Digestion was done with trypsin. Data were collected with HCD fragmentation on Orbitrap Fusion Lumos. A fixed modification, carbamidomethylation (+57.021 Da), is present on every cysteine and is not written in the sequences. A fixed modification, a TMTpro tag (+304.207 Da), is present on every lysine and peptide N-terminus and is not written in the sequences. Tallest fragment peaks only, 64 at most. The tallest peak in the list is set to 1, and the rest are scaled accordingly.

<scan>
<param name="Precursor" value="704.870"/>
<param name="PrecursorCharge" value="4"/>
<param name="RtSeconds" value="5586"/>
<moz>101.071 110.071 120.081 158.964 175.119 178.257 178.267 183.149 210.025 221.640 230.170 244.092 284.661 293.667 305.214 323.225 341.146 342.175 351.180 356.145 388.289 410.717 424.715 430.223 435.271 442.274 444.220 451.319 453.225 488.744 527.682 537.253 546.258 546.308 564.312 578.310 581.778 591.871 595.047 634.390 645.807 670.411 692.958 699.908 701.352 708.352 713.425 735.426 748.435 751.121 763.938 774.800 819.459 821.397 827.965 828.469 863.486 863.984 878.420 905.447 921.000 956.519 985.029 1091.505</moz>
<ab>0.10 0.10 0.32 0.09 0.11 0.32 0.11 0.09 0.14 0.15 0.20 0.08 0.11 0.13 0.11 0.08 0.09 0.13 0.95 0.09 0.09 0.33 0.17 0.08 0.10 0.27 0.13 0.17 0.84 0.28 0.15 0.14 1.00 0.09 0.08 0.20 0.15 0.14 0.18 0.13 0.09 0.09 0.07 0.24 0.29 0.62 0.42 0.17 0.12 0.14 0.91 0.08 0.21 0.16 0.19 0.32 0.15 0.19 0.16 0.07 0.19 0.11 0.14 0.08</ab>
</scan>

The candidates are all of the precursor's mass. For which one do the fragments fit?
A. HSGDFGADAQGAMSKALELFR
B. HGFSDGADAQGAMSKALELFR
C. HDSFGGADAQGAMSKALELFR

HSGDFGADAQGAMSKALELFR, option A. b and y ions matched: 26 for A, 23 for B and 23 for C.

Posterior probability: 99%
Fragment ions: 101.071 -> imm Q | 110.071 -> imm H | 120.081 -> imm F | 175.119 -> y1+ | 221.640 -> b1++ | 244.092 -> GAD internal | 284.661 -> b3-H2O++ | 293.667 -> b3++ | 305.214 -> tag ion | 342.175 -> b4-H2O++ | 351.180 -> b4++ | 424.715 -> b5++ | 435.271 -> y3+ | 442.274 -> b1+ | 444.220 -> b6-H2O++ | 453.225 -> b6++ | 488.744 -> b7++ | 537.253 -> b8-H2O++ | 546.258 -> b8++ | 546.308 -> y4-H2O+ | 564.312 -> y4+ | 581.778 -> b9++ | 634.390 -> y8++ | 645.807 -> b10++ | 699.908 -> y9++ | 701.352 -> b4+ | 735.426 -> y10++ | 748.435 -> y6+ | 763.938 -> y11++ | 819.459 -> y12-NH3++ | 827.965 -> y12++ | 828.469 -> y12++ isotope | 863.486 -> y13++ | 863.984 -> y13++ isotope | 905.447 -> b6+ | 921.000 -> y14++ | 956.519 -> y15++ | 985.029 -> y16++ | 1091.505 -> b8+